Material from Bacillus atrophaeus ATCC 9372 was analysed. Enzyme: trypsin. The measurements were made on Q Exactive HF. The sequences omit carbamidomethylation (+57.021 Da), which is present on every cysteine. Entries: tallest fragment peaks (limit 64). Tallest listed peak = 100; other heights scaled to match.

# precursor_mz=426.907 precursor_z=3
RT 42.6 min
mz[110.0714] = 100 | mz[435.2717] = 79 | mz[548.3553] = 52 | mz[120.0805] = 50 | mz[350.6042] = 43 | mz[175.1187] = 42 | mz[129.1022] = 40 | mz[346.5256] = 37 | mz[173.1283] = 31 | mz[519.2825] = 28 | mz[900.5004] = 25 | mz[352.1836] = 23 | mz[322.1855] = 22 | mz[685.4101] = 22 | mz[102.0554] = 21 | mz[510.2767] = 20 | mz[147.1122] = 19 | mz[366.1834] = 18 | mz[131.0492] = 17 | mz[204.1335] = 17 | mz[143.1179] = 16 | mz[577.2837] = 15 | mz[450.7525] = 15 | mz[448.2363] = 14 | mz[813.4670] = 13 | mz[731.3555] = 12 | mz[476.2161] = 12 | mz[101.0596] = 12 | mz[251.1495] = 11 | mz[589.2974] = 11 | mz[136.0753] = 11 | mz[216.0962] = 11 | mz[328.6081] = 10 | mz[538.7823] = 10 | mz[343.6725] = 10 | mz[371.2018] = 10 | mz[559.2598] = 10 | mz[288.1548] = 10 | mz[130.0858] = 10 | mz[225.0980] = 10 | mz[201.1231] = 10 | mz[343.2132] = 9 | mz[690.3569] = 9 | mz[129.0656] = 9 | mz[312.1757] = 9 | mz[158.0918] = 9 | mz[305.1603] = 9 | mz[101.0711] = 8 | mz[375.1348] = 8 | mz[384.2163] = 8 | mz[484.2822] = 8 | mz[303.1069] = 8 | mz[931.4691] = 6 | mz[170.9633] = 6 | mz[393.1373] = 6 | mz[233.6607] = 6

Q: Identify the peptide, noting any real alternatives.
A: AGIHSQHLLFR
Certainty: 0.99

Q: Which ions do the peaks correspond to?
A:
mz,ion
175.12,y1
322.19,y2
435.27,y3
548.36,y4
685.41,y5
343.21,y5(2+)
813.47,y6
900.50,y7
450.75,y7(2+)
519.28,y8(2+)
346.53,y8(3+)
384.22,y9(3+)
129.07,b2
731.36,b7
366.18,b7(2+)
158.09,y1-NH3
305.16,y2-NH3
510.28,y8-H2O(2+)
448.24,b5-H2O
101.07,a2
216.10,int. SQ
225.10,int. HS
251.15,int. IH
110.07,immonium H
120.08,immonium F